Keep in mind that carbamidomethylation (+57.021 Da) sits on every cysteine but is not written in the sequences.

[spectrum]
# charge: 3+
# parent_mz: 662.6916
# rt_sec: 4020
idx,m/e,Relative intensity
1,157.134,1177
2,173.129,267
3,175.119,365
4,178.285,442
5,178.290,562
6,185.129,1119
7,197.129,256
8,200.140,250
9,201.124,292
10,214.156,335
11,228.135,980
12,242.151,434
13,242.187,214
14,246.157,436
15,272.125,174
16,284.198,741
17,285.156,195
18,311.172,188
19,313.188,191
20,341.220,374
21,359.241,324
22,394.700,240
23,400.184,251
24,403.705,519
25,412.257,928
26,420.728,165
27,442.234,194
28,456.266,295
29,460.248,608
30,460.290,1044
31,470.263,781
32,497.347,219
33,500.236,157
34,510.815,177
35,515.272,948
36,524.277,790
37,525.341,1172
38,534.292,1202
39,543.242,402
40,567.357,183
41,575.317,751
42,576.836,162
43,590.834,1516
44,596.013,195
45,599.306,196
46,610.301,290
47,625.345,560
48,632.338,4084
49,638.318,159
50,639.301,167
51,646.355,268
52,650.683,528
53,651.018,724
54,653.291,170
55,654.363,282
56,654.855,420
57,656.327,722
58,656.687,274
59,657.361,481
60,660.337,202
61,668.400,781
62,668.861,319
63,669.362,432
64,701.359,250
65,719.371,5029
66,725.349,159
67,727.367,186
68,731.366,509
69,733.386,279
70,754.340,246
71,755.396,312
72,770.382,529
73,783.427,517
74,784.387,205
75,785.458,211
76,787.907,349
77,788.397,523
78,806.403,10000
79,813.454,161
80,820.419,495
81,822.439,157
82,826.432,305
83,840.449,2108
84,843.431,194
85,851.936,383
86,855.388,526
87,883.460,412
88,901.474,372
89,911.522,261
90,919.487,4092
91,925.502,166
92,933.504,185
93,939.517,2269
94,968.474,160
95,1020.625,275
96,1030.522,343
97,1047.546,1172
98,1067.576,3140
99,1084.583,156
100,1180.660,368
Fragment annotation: a_2 157.134, internal IS-CO 173.129, y_1 175.119, b_2 185.129, internal VQ-CO 200.140, internal IS 201.124, internal QL-CO 214.156, internal VQ 228.135, internal QL 242.151, y_2 246.157, internal DGV 272.125, b_3 284.198, internal GVQ 285.156, internal IVQ 341.220, y_3 359.241, y_8-H2O^2 394.700, internal DGVQ 400.184, y_8^2 403.705, b_4 412.257, y_9^2 460.248, y_4 460.290, a_5 497.347, internal QLE[+14.0157]D 500.236, y_10-H2O^2 515.272, y_10^2 524.277, b_5 525.341, y_5 575.317, y_6 632.338, p-H2O^3 656.687, b_6 668.400, y_7-H2O 701.359, y_7 719.371, y_14^2 731.366, b_7 783.427, y_15^2 787.907, y_8-H2O 788.397, y_8 806.403, b_8-H2O 822.439, b_8 840.449, y_16-NH3^2 843.431, y_16^2 851.936, y_17^2 901.474, a_9 911.522, y_9 919.487, b_9 939.517, y_10-NH3 1030.522, y_10 1047.546, b_10 1067.576, b_11 1180.660
Peptide: AIVQLE[+14.0157]DGVQISSGDTLAR 85%
Chemical formula: C84H144N24O31 | Theoretical neutral mass: 1985.0429 Da | Mass error: +5.0 ppm | Bonds covered: 17 of 18 | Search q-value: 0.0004 | Residues the ladder does not order: A1-I2

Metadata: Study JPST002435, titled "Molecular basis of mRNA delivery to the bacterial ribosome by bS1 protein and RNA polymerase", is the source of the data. The sample was sourced from Escherichia coli. Conditions of this sample: fraction: peptide SEC fraction 8. The proteins were cleaved with trypsin. Fragmentation: HCD; instrument: Orbitrap Fusion Lumos.